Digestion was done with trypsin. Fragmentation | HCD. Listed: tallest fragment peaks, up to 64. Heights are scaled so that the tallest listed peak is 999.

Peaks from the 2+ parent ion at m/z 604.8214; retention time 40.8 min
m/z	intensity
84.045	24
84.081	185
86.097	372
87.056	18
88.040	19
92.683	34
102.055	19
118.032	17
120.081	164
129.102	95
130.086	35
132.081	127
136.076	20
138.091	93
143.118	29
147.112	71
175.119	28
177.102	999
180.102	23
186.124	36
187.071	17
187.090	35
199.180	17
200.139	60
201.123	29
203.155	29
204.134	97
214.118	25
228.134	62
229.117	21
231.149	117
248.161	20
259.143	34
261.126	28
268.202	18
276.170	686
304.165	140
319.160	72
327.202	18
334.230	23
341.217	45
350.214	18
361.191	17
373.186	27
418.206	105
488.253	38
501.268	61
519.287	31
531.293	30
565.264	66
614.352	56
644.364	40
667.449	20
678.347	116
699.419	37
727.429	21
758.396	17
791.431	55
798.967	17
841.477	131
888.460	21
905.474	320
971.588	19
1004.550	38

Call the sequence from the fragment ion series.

For precursor m/z 604.8214 and charge 2+: neutral mass 1207.628 Da.

y ladder from the C-terminus, baseline water + proton = 19.018:
y1 147.112: +128.094 = K
y2 204.134: +57.022 = G
y3 319.160: +115.026 = D
y5 565.264: +246.104 = maybe M(+15.99) + V; order not shown
y6 678.347: +113.083 = L/I
y7 791.431: +113.084 = L/I
y8 905.474: +114.043 = N
y9 1004.550: +99.076 = V
From the last y ion up to MH+: 204.09 = F with the terminal +57.02

b ions in order from the N-terminus, measured from a proton (1.007):
b2 304.165: +303.158 = maybe F + R; order not shown
b3 418.206: +114.041 = N
b4 531.293: +113.087 = L/I

The steps fix [+57.0215]-FVNLL[gap 246.104]DGK, where a mass stands for residues that they leave open. L is written for L/I.

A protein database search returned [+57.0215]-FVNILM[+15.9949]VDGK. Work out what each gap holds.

246.104: M[+15.9949]V, 246.104 by calculation
Peptide mass: 1207.627 Da (calculated).

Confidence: 0.85
Fragment ions:
84.08 → K-NH3 immonium
86.10 → L/I immonium
87.06 → N immonium
88.04 → D immonium
120.08 → F immonium
129.10 → y1-H2O
130.09 → y1-NH3
147.11 → y1
177.10 → a1
186.12 → y2-H2O
200.14 → int. NI-CO
204.13 → y2
214.12 → int. VN
228.13 → int. NI
261.13 → int. LM[+15.9949]
276.17 → a2
304.17 → b2
319.16 → y3
327.20 → int. VNI
341.22 → int. NIL
418.21 → b3
488.25 → int. NILM[+15.9949]
501.27 → y5-CH4SO
531.29 → b4
565.26 → y5
614.35 → y6-CH4SO
678.35 → y6
727.43 → y7-CH4SO
791.43 → y7
841.48 → y8-CH4SO
905.47 → y8
1004.55 → y9